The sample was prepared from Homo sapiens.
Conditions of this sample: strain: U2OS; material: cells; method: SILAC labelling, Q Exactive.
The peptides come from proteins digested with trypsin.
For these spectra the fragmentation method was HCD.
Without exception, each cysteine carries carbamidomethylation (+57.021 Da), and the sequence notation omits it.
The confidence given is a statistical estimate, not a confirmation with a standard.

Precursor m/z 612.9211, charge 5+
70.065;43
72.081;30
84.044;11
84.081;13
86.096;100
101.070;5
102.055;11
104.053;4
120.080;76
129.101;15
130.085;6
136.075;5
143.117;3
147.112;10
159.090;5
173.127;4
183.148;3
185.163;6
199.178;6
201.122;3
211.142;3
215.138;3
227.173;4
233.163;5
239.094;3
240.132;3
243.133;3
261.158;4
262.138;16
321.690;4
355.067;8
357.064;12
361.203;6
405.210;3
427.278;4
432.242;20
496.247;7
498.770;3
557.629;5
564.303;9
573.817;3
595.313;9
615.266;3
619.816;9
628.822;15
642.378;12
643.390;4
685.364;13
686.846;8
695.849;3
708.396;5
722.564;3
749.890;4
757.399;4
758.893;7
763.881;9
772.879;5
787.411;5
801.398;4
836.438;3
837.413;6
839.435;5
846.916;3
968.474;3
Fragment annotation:
y1 147.112
y2 262.138
y3 361.203
y4 432.242
y6 642.378
y6²⁺ 321.690
y7 757.399
y10²⁺ 564.303
y11²⁺ 628.822
y12²⁺ 685.364
y13²⁺ 758.893
y14²⁺ 787.411
y15³⁺ 557.629
b11²⁺ 695.849
b13²⁺ 772.879
y1-H2O 129.101
y1-NH3 130.085
y9-NH3²⁺ 498.770
y11-H2O²⁺ 619.816
y13-H2O²⁺ 749.890
b4-H2O 496.247
b5-H2O 595.313
b6-H2O 708.396
b7-H2O 839.435
b8-H2O 968.474
b11-H2O²⁺ 686.846
b13-H2O²⁺ 763.881
b14-H2O²⁺ 837.413
a1 102.055
internal-PL-CO 183.148
internal-PL 211.142
internal-LE-CO 215.138
internal-FL-CO 233.163
internal-LE 243.133
internal-FL 261.158
internal-KEF 405.210
Imm-P 70.065
Imm-V 72.081
Imm-E-H2O 84.044
Imm-K-NH3 84.081
Imm-L/I 86.096
Imm-Q 101.070
Imm-M 104.053
Imm-F 120.080
Leading candidate: EDLRVLMEKEFPGFLENQKDPLAVDK (prob. 99%)
Mods: none; Elemental formula: C137H218N34O43S; Precursor error: +1.7 ppm; Source protein: Protein S100-A10 (S100A10, P60903); Precursor neutral mass: 3059.569 Da